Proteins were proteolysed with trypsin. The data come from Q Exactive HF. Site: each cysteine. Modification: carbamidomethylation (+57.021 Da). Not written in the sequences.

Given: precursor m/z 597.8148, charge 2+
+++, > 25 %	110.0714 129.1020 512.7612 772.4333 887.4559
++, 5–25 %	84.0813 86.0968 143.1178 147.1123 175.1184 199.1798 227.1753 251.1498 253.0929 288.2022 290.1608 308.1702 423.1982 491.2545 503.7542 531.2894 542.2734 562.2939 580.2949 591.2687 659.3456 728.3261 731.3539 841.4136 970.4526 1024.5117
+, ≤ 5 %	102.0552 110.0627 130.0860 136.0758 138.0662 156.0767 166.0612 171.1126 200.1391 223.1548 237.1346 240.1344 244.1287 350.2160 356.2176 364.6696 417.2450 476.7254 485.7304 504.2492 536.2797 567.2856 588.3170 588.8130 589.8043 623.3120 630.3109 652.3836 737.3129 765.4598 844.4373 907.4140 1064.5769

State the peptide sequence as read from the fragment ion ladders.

At charge 2+, a precursor m/z of 597.8148 gives a neutral mass of 1193.615 Da.

The y series goes from the C-terminus, and its starting value is water plus a proton (19.018):
y1 175.1184: +156.1006 = R
y2 288.2022: +113.0838 = L/I
y3 417.2450: +129.0428 = E
y4 531.2894: +114.0444 = N
y5 659.3456: +128.0562 = Q
y6 772.4333: +113.0877 = L/I
y7 887.4559: +115.0226 = D
y8 1024.5117: +137.0558 = H
Intact peptide (MH+) less the final y ion: 170.11 = a mass that would fit A + V, or G + L/I

Starting from a proton (1.007), the b series reads from the N-terminus:
b2 171.1126: +170.1053 = a mass that would fit A + V, or G + L/I
b3 308.1702: +137.0576 = H
b4 423.1982: +115.0280 = D
b5 536.2797: +113.0815 = L/I

Result: [170.1053 Da]HDLQNELR, incomplete where a mass is shown. Leu and Ile weigh the same, so both are written L.

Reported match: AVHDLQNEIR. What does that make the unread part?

Gap 170.1053 -> AV (170.106)
The whole peptide comes to 1193.615 Da, against 1193.615 measured.

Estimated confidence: high
What each peak is:
- y8++, 512.7612
- y7, 887.4559
- immonium H, 110.0714
- y6, 772.4333
- y2, 288.2022
- internal-HD, 253.0929
- b3, 308.1702
- a2, 143.1178
- y8, 1024.5117
- y5, 659.3456
- b3-H2O, 290.1608
- y1, 175.1184
- b4, 423.1982
- immonium L/I, 86.0968
- y4, 531.2894
- y9++, 562.2939
- y8-H2O++, 503.7542
- y8-NH3++, 504.2492
- b2, 171.1126
- p-H2O++, 588.8130
- b5, 536.2797
- internal-VH, 237.1346
- immonium E, 102.0552
- y3, 417.2450